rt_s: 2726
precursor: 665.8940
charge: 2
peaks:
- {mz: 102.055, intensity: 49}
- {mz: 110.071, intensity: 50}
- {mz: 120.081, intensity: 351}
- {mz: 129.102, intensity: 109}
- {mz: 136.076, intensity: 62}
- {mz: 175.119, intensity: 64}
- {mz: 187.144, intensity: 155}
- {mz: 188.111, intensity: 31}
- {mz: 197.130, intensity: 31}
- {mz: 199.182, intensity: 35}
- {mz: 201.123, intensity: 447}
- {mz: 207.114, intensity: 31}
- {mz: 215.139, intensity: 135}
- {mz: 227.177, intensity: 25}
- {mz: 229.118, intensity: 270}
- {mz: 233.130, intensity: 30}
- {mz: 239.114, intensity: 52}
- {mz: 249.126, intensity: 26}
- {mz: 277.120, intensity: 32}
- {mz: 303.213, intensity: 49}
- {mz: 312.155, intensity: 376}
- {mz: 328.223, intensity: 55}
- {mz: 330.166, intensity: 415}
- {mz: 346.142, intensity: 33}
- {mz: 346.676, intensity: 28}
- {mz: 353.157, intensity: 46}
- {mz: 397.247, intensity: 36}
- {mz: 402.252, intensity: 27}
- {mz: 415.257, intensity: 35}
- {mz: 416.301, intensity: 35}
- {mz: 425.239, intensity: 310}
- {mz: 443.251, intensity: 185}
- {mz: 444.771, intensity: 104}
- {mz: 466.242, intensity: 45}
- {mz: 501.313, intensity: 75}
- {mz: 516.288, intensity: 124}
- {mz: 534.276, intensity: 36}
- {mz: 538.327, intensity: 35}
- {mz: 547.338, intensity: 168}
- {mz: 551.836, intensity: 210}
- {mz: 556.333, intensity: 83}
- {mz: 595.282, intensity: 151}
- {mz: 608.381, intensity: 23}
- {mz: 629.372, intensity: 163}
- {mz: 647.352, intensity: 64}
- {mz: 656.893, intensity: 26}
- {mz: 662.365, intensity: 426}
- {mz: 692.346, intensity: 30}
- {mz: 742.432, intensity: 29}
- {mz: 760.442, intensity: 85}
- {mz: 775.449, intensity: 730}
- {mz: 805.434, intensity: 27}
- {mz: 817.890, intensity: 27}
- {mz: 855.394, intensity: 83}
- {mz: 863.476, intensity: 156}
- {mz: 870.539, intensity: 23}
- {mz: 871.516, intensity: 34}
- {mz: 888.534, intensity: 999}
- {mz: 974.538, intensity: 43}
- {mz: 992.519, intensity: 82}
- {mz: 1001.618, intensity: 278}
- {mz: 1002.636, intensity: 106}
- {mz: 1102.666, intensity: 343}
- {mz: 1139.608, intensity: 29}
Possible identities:
1. DITILIDMIRK | confident
Mods: none | Chemical formula: C59H107N15O17S | Monoisotopic mass: 1329.7690 Da | Error: +3.3 ppm | Matched intensity: 73% | Bonds covered: 9 of 10 | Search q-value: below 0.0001 | Source protein: Multifunctional fusion protein (murB, B2UPW2) | Location: 731-741 | Species: Akkermansia muciniphila | Measured neutral mass: 1329.773 Da | Order not fixed by the main ion series: R10-K11
Peaks accounted for:
y1-H2O: 129.10
int. IT-CO: 187.14
int. IT-H2O: 197.13
int. IL-CO: 199.18
a2: 201.12
int. IT: 215.14
int. IL: 227.18
b2: 229.12
y2: 303.21
b3-H2O: 312.16
int. ITI: 328.22
b3: 330.17
a4: 415.26
y3: 416.30
b4-H2O: 425.24
b4: 443.25
y7++: 444.77
y8++: 501.31
b5-H2O: 538.33
y4: 547.34
y9++: 551.84
b5: 556.33
y10++: 608.38
y5: 662.37
y6: 775.45
y7: 888.53
y8: 1001.62
y9: 1102.67

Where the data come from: Taxon: Akkermansia muciniphila ATCC BAA-835. Conditions of this sample: strain: MucT (ATCC BAA-835); material: cells; medium: basal medium; treatment: vehicle control; time: 21 h. Peptides were produced with trypsin as the protease. Run on Orbitrap Exploris 480, fragmented with HCD.